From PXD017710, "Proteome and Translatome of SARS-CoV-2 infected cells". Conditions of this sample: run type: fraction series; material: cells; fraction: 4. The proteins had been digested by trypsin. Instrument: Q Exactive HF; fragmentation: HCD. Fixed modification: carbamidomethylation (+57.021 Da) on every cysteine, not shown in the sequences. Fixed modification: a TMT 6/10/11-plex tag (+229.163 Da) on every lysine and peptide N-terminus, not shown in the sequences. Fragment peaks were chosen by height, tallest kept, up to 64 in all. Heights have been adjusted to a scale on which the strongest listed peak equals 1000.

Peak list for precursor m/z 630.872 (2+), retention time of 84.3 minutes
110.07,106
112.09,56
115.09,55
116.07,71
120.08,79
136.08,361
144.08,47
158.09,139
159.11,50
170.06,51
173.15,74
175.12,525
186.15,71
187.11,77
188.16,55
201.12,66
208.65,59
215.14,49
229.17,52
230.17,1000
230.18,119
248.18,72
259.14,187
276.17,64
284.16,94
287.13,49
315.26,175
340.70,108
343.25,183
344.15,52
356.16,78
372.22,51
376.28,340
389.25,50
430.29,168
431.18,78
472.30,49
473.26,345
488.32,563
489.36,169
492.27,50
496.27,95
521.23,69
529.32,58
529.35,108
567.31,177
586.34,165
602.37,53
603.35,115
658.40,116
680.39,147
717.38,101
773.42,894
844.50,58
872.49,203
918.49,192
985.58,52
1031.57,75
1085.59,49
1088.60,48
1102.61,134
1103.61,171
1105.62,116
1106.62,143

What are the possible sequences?
LSVEDVLTR (confidence 99%)

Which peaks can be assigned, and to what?
175.12: y1+, 276.17: y2+, 389.25: y3+, 488.32: y4+, 603.35: y5+, 918.49: y8+, 343.25: b1+, 430.29: b2+, 529.35: b3+, 658.40: b4+, 773.42: b5+, 872.49: b6+, 985.58: b7+, 158.09: y1-NH3+, 259.14: y2-NH3+, 372.22: y3-NH3+, 315.26: a1+, 844.50: a6+, 159.11: int(SV-CO), 187.11: int(SV), 215.14: int(LT), 344.15: int(VED), 431.18: int(SVED), 112.09: immonium R-NH3, 230.17: tag ion

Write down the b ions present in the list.
b1, b2, b3, b4, b5, b6 and b7.

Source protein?
TBC1 domain family member 17 (TBC1D17, Q9HA65), residues 562 to 570.

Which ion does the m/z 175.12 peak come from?
m/z 175.12 is due to y1+, that is, the last residue (R), charge 1+.